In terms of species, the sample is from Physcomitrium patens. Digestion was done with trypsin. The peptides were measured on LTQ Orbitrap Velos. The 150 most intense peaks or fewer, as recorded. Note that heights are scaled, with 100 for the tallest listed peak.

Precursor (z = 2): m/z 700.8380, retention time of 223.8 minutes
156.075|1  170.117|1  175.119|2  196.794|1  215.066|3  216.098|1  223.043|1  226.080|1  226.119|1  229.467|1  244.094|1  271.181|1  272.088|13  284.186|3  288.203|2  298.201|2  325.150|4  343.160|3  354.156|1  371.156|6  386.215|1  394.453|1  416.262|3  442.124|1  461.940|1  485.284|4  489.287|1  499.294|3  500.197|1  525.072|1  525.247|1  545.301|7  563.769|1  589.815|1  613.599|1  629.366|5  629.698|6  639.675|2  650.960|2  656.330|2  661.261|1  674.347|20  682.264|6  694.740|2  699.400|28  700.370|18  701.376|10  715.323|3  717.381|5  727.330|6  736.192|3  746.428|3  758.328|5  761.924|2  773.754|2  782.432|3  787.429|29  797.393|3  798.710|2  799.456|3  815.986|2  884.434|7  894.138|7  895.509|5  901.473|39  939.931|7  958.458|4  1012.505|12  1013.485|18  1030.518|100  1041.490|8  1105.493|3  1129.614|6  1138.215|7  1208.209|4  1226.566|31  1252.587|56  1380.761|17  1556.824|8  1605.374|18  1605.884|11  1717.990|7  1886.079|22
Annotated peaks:
- y1 +R, 175.12
- y2 +I, 288.20
- y3 +Q, 416.26
- y4 +E, 545.30
- y5 +E, 674.35
- y6 +L, 787.43
- y7 +N, 901.47
- y8 +E, 1030.52
- b2 +(ac)-GD, 215.07
- b3 +G, 272.09
- b4 +V, 371.16
- b5 +E, 500.20
- b7 +NL, 727.33
- y5-H2O, 656.33
- y8-H2O, 1012.51
- y8-NH3, 1013.49
- a3, 244.09
- a4, 343.16
Peptide call: (ac)-GDGVENLEEQIR
Assignment confidence: 0.99
Modifications: acetylation on the N-terminus | Precursor mass error: +2.5 ppm | Share of listed intensity explained: 42% | Protein's organism: Physcomitrium patens | Observed mass: 1399.661 Da | Stretches of unproven order: G1-D2